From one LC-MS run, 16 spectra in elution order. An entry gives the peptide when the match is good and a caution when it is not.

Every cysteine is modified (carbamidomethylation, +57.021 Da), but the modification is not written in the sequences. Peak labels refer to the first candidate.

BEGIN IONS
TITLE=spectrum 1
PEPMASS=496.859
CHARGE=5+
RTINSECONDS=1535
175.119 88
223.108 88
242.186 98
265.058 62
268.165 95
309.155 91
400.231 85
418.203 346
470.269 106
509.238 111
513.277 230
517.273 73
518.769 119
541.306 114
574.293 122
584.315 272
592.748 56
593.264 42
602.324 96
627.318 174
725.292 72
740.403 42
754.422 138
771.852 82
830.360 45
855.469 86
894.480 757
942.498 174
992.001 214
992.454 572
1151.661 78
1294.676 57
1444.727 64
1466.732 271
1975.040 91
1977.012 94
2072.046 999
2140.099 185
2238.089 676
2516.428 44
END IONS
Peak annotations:
- 242.186: b2
- 513.277: y5
- 584.315: y6
- 754.422: y8
- 855.469: y9
- 942.498: y10
- 1975.040: y19
Best match: LKPS[+79.9663]PTKQQAEHLSTGLASHAAK
Est. probability: 85%
Competing matches: LKPSPT[+79.9663]KQQAEHLSTGLASHAAK [5%]
The fragments leave the site open.

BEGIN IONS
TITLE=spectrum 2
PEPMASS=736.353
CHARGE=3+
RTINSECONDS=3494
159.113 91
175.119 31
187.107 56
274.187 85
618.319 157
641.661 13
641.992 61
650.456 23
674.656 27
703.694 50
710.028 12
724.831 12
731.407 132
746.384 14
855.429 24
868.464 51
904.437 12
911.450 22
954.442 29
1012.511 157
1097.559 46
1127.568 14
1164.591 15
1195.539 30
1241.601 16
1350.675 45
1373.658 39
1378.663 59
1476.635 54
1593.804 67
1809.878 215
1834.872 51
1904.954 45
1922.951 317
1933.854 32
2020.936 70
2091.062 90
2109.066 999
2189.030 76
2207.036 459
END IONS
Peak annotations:
- 159.113: a2
- 175.119: y1
- 187.107: b2
- 274.187: y2
- 618.319: y5
- 703.694: p-H3PO4^3
- 731.407: y6
- 746.384: b14-H3PO4^2
- 868.464: y7
- 954.442: y16^2
- 1012.511: y9
- 1097.559: b10-H3PO4
- 1195.539: b10
- 1241.601: b12-H3PO4
- 1378.663: b13-H3PO4
- 1476.635: b13
- 1593.804: y14-H3PO4
- 1809.878: y16-H3PO4
- 1922.951: y17-H3PO4
- 1933.854: b17
- 2020.936: y17
- 2207.036: p
Best match: SVLTDQRS[+79.9663]LDSGHLSQEVR
Est. probability: 60%
Competing matches: SVLT[+79.9663]DQRSLDSGHLSQEVR [40%]
The fragments leave the site open.

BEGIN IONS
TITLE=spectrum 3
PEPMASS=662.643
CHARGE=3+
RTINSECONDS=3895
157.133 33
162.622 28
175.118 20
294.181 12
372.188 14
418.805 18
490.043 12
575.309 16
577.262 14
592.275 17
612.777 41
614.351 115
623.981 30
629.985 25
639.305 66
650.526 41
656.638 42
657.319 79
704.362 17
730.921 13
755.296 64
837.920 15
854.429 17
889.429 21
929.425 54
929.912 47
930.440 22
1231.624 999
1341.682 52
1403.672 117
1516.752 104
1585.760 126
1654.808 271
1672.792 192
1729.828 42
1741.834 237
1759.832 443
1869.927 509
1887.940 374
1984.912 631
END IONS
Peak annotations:
- 175.118: y1
- 372.188: b4-H3PO4
- 575.309: y5
- 577.262: b10^2
- 629.985: p-H3PO4^3
- 656.638: p-H2O^3
- 657.319: b7-H3PO4
- 704.362: y6
- 755.296: b7
- 929.425: y16^2
- 1231.624: y10
- 1403.672: y12
- 1516.752: y13
- 1585.760: y14-H2O
- 1672.792: y15-H2O
- 1759.832: y16-H3PO4
Best match: KS[+79.9663]SSLGDIREEEAELSR
Est. probability: 45%
Competing matches: KSSS[+79.9663]LGDIREEEAELSR [35%]; KSS[+79.9663]SLGDIREEEAELSR [20%]
The fragments leave the site open.

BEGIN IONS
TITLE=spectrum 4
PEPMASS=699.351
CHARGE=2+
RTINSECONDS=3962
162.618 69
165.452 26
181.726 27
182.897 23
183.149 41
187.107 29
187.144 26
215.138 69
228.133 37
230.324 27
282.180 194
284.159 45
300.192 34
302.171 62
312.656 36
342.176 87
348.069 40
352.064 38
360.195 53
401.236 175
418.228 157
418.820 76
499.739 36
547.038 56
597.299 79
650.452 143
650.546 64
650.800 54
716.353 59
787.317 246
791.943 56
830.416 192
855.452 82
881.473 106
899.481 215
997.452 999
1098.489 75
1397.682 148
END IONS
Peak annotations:
- 187.107: b2
- 187.144: int IT-CO
- 215.138: int IT
- 282.180: b3-H2O
- 284.159: int SIT-H2O
- 300.192: b3
- 302.171: int SIT
- 401.236: b4
- 418.228: y4
- 597.299: y11-H2O^2
- 787.317: y7
- 899.481: y9-H3PO4
- 997.452: y9
- 1098.489: y10
- 1397.682: p
Best match: VSITPITTS[+79.9663]PSSK
Est. probability: 65%
Competing matches: VSITPIT[+79.9663]TSPSSK [15%]; VSITPITT[+79.9663]SPSSK [5%]
The fragments leave the site open.

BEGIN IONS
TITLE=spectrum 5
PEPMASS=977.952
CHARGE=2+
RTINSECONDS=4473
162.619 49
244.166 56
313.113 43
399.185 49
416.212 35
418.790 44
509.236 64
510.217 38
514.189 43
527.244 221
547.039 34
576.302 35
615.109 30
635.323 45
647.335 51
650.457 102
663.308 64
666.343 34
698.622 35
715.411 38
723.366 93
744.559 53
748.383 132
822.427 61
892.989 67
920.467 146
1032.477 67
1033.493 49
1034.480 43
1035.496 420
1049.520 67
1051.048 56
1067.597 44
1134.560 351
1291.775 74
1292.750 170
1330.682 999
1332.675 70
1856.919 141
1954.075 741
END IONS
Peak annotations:
- 399.185: b4-H3PO4
- 527.244: b5-H3PO4
- 576.302: y5
- 647.335: y6
- 723.366: b7-H3PO4
- 748.383: y7
- 822.427: b8-H3PO4
- 920.467: y9
- 1035.496: y10
- 1134.560: y11
- 1330.682: y13
Best match: T[+79.9663]LSDQPVVDTATATEQAK
Est. probability: 60%
Competing matches: TLS[+79.9663]DQPVVDTATATEQAK [30%]
The fragments leave the site open.

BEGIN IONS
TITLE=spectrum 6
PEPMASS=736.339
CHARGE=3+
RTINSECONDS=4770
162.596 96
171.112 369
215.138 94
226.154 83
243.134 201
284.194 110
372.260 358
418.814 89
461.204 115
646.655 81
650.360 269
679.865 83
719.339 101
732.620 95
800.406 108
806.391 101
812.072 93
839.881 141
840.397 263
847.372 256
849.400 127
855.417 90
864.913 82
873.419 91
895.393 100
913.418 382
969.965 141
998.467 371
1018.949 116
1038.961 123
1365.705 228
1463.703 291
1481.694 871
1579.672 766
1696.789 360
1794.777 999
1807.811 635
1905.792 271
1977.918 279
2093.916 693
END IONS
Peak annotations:
- 171.112: b2
- 215.138: int LE-CO
- 226.154: int PK
- 243.134: int LE
- 284.194: b3
- 372.260: y3
- 461.204: int PFTD
- 719.339: y6-H2O
- 806.391: y7-H3PO4
- 847.372: y14^2
- 855.417: b8-NH3
- 913.418: y16-H3PO4^2
- 969.965: y17-H3PO4^2
- 998.467: y18-H3PO4^2
- 1018.949: y17^2
- 1038.961: y18-NH3^2
- 1481.694: y13-H3PO4
- 1579.672: y13
- 1696.789: y15-H3PO4
- 1794.777: y15
- 1905.792: y16-H2O
- 2093.916: y18
Best match: LGLETNPFTDSKS[+79.9663]PTS[+79.9663]PKK
Est. probability: 70%
Competing matches: LGLETNPFTDSKSPT[+79.9663]S[+79.9663]PKK [10%]
The fragments leave the site open.

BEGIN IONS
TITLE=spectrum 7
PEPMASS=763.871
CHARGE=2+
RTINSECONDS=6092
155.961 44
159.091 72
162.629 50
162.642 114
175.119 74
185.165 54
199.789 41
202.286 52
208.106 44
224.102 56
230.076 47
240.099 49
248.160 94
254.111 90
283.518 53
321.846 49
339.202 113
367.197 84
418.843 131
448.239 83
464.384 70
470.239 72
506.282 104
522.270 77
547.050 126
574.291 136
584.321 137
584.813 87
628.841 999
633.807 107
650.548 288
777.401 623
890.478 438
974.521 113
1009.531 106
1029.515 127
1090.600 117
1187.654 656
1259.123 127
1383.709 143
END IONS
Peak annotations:
- 248.160: y2
- 448.239: y4
- 628.841: y12-H3PO4^2
- 777.401: y7
- 890.478: y8
- 1090.600: y10
- 1187.654: y11
Best match: ATS[+79.9663]PSLLSIEAETK
Est. probability: 98%

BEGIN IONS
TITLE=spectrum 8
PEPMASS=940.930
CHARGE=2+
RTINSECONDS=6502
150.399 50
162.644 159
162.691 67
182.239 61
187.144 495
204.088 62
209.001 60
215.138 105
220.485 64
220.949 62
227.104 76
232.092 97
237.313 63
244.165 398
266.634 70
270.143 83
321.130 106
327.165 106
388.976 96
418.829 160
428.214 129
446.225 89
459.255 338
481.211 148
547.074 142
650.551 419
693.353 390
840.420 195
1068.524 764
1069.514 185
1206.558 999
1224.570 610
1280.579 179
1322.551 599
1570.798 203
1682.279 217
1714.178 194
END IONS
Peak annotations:
- 187.144: a2
- 215.138: b2
- 232.092: int SGS
- 244.165: y2
- 428.214: b5-H2O
- 446.225: b5
- 459.255: y4
- 693.353: y6
- 840.420: y7
- 1068.524: y9
- 1224.570: y11-H3PO4
- 1322.551: y11
Best match: TISGSISS[+79.9663]PMFAYSQPK
Est. probability: 85%
Competing matches: TISGSIS[+79.9663]SPMFAYSQPK [10%]
The fragments leave the site open.

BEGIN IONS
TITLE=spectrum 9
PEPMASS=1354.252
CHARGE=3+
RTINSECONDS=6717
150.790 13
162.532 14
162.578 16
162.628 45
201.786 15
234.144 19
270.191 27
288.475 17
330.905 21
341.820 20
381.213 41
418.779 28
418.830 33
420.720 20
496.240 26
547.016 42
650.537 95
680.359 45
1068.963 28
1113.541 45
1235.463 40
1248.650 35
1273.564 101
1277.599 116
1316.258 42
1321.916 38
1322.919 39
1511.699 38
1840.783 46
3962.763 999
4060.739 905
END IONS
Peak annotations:
- 234.144: y2
- 270.191: b2
- 381.213: y3
- 496.240: y4
- 680.359: y6
- 1113.541: b9
- 1273.564: b10
- 1277.599: y11
- 1840.783: b31^2
- 4060.739: p
Best match: LRMPQQETECPEQSLSVECGQES[+79.9663]PEHSFALDFSK
Est. probability: 40%
Competing matches: LRMPQQETECPEQSLS[+79.9663]VECGQESPEHSFALDFSK [5%]; LRMPQQETECPEQS[+79.9663]LSVECGQESPEHSFALDFSK [5%]
The fragments leave the site open.

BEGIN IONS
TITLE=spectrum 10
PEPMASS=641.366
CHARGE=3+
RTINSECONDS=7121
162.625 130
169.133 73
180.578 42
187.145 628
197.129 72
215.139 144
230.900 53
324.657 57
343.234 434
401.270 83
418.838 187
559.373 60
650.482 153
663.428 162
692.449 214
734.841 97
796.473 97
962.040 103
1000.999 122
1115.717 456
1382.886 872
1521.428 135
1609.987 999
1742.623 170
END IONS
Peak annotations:
- 187.145: a2
- 197.129: b2-H2O
- 215.139: b2
- 343.234: y3
- 663.428: y12^2
- 1115.717: y10
- 1382.886: y13
- 1609.987: y16-H3PO4
Best match: TLS[+79.9663]SAGPIPIRPPIVPVK
Est. probability: 50%
Competing matches: TLSS[+79.9663]AGPIPIRPPIVPVK [35%]
The fragments leave the site open.

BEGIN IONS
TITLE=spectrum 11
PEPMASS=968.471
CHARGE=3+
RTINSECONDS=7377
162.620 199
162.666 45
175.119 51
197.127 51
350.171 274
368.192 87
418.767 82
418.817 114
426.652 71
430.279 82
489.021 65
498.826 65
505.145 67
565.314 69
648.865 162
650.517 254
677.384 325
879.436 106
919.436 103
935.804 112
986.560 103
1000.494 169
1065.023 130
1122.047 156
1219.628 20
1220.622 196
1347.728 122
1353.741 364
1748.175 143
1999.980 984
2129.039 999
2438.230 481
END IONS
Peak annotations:
- 175.119: y1
- 197.127: int PV
- 368.192: b4-H3PO4
- 430.279: y4
- 648.865: y13^2
- 677.384: y14^2
- 935.804: p-H3PO4^3
- 986.560: y9
- 1000.494: y22^2
- 1065.023: y23^2
- 1219.628: y26^2
- 1353.741: y14
- 1999.980: y22
- 2129.039: y23
- 2438.230: y26
Best match: GLQS[+79.9663]PVLEGGEGSMGAGPGGVAEDLKGVVR
Est. probability: 90%

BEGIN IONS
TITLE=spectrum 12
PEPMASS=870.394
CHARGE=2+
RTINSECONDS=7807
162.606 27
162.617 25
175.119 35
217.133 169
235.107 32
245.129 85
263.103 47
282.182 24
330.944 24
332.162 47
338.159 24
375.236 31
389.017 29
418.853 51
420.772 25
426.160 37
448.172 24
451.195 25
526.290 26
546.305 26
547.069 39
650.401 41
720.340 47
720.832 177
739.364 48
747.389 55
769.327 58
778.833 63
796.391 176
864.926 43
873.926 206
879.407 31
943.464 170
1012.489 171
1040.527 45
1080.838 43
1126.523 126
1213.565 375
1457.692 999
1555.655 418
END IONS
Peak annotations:
- 175.119: y1
- 217.133: int PF-CO
- 235.107: int FS
- 245.129: int PF
- 282.182: b3
- 332.162: int PFS
- 375.236: y3
- 739.364: y6
- 769.327: y13-H2O^2
- 796.391: y7
- 943.464: y8
- 1012.489: y9-H3PO4
- 1126.523: y10-H3PO4
- 1213.565: y11-H3PO4
- 1457.692: y13-H3PO4
- 1555.655: y13
Best match: ALPFSNS[+79.9663]FGSNYSIR
Est. probability: 99%

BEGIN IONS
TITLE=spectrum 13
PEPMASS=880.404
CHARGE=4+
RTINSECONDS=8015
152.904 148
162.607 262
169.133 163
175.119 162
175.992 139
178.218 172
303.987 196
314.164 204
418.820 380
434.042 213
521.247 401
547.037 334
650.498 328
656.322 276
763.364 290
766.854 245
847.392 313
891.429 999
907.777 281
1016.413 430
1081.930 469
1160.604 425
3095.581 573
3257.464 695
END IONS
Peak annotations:
- 175.119: y1
- 521.247: y4
- 763.364: y6
- 891.429: y7
- 1016.413: b19-NH3^2
- 1081.930: b20^2
- 1160.604: y10
Best match: DTRPNDQRDGVS[+79.9663]PEAGDASNPVGVLQELAM[+15.9949]QR
Est. probability: 50%
Competing matches: DT[+79.9663]RPNDQRDGVSPEAGDASNPVGVLQELAM[+15.9949]QR [5%]
The fragments leave the site open.

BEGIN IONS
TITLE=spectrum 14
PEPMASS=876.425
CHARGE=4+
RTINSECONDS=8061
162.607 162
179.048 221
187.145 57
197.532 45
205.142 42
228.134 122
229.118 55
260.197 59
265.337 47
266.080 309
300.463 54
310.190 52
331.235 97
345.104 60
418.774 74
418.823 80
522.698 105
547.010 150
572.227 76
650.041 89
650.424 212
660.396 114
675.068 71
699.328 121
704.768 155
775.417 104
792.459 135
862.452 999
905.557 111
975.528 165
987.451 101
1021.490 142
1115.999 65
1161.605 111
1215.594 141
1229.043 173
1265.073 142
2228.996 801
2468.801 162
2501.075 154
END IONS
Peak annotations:
- 228.134: b2
- 229.118: int LD
- 260.197: y2
- 660.396: y6
- 775.417: y7
- 862.452: y8
- 975.528: y9
- 1161.605: y11
- 1215.594: b25-H3PO4^2
- 1229.043: b24^2
- 2228.996: b22
Best match: VQSAVS[+79.9663]GPPHADRQLSEGSSSALDALSDTLADIK
Est. probability: 15%
Competing matches: VQSAVSGPPHADRQLS[+79.9663]EGSSSALDALSDTLADIK [15%]; VQS[+79.9663]AVSGPPHADRQLSEGSSSALDALSDTLADIK [15%]; VQSAVSGPPHADRQLSEGSSS[+79.9663]ALDALSDTLADIK [15%]
The fragments leave the site open.

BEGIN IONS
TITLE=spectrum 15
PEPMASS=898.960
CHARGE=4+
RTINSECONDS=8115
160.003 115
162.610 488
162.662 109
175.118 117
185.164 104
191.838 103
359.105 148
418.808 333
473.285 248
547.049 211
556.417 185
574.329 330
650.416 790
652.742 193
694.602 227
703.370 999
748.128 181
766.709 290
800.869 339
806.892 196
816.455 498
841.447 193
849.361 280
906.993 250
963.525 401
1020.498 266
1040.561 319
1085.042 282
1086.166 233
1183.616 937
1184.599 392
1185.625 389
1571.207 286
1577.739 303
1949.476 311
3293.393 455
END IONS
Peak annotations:
- 175.118: y1
- 473.285: y4
- 574.329: y5
- 703.370: y6
- 816.455: y7
- 841.447: b16^2
- 906.993: b18-H3PO4^2
- 963.525: y8
- 1183.616: y10
Best match: ALSVGIQNRS[+79.9663]PKPGPVTQEQELGYFLETGLQR
Est. probability: 50%
Competing matches: ALS[+79.9663]VGIQNRSPKPGPVTQEQELGYFLETGLQR [35%]
The fragments leave the site open.

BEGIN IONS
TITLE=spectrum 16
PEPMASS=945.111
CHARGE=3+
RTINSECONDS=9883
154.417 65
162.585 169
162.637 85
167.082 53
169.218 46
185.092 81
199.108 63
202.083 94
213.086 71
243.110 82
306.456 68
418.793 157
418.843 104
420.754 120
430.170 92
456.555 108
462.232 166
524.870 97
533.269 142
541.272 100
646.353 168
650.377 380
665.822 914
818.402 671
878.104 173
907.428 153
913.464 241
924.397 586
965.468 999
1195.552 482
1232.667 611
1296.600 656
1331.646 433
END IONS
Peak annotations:
- 185.092: int PD-CO
- 202.083: b2
- 213.086: int PD
- 243.110: int NQ
- 430.170: b4
- 462.232: y4
- 533.269: y5
- 646.353: y6
- 818.402: y8
- 965.468: y9
- 1195.552: y11
Best match: SNNNPDELGGLANQLTTEFGDLASEAR
Est. probability: 90%

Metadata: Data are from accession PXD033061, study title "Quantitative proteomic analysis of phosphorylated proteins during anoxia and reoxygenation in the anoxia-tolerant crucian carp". The specimen is from Carassius carassius. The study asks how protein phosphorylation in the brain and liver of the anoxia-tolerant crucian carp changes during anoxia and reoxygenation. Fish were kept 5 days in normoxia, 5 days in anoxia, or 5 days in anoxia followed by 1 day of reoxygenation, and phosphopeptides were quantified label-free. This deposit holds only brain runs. Experimental condition: material: brain; extract: phosphopeptides (TiO2 enrichment). Cleaved with trypsin. Acquisition was done on Q Exactive.